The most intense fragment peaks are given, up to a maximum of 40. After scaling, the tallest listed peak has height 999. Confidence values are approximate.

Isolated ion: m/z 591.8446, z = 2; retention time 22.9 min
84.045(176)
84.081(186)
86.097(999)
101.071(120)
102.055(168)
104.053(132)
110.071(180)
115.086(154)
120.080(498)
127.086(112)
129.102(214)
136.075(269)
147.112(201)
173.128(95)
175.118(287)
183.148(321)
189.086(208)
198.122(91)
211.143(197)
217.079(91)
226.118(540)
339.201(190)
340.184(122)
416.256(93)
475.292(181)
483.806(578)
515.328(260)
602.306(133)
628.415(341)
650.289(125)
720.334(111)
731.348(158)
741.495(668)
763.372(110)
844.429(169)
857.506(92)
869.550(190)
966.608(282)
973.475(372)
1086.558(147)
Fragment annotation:
* 84.045 = immonium E-H2O
* 86.097 = immonium L/I
* 101.071 = immonium Q
* 102.055 = immonium E
* 175.118 = y1+
* 189.086 = a2+
* 198.122 = internal-PQ-CO
* 217.079 = b2+
* 226.118 = internal-PQ
* 339.201 = internal-PQL
* 416.256 = y3+
* 475.292 = y8-NH3++
* 483.806 = y8++
* 515.328 = y4+
* 628.415 = y5+
* 741.495 = y6+
* 869.550 = y7+
* 966.608 = y8+
Best hit: SEPQLIVQLR
Estimated confidence: very high, 99%
Competing matches: none in contention
Calculated mass: 1181.6768 Da
Explained intensity: 57%
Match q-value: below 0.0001

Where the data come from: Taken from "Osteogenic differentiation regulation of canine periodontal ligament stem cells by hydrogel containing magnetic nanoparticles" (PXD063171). Derived from Canis lupus lupus. Conditions of this sample: material: periodontal ligament stem cells. Peptides were produced with trypsin as the protease. Mass spectrometer used: Q Exactive.